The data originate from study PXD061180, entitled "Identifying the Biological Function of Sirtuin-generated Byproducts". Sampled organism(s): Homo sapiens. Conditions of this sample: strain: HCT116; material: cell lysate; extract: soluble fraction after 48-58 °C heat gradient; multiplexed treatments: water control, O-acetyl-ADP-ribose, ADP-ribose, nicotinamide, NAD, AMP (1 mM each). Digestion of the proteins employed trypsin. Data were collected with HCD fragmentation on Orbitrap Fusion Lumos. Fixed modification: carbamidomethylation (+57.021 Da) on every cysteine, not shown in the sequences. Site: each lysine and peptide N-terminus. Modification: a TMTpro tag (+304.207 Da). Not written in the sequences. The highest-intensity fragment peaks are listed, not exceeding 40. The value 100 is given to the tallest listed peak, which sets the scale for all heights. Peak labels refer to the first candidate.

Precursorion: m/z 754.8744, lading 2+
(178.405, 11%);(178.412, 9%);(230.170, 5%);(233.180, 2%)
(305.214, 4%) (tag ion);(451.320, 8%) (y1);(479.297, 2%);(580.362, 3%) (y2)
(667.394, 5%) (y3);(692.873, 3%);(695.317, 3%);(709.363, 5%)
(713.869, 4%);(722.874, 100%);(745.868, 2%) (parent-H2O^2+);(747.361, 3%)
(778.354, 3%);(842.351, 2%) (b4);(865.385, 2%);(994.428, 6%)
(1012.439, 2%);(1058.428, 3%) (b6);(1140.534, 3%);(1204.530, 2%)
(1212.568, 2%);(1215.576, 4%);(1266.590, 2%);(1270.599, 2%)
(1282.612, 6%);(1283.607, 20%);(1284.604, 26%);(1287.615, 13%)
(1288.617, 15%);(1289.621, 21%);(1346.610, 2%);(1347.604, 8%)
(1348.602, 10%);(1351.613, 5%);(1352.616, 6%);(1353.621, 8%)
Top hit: MCMDSEK (0.40)
Measured neutral mass: 1507.734 Da